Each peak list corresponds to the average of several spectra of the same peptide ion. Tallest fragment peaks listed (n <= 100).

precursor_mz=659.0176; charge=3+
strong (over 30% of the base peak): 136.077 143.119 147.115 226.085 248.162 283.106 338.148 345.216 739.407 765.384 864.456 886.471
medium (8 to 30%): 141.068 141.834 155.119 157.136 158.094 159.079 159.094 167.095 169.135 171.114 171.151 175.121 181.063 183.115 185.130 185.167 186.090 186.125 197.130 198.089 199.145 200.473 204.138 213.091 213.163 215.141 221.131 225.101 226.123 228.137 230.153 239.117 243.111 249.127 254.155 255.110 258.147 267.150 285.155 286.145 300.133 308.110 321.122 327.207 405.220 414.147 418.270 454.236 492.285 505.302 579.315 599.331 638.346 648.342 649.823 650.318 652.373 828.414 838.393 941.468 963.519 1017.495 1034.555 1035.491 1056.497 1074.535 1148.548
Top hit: VKDDLQELAVVE[Carbamidomethyl]SFPTK [almost certain, 99%]
PTMs: carbamidomethylation on E12 | Molecular formula: C88H143N21O30 | Explained intensity: 19% | Source protein: Translation initiation factor IF-3 (infC, P0A707) | Residues: 148-164 | Order taken from the database: V1-E7
What each peak is: 147.115: y1, 248.162: y2, 345.216: y3, 492.285: y4, 579.315: y5, 765.384: y6, 864.456: y7, 963.519: y8, 1034.555: y9, 828.414: b7, 230.153: y2-H2O, 327.207: y3-H2O

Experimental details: Sample source (organism): Escherichia coli. Fragmentation mode: HCD.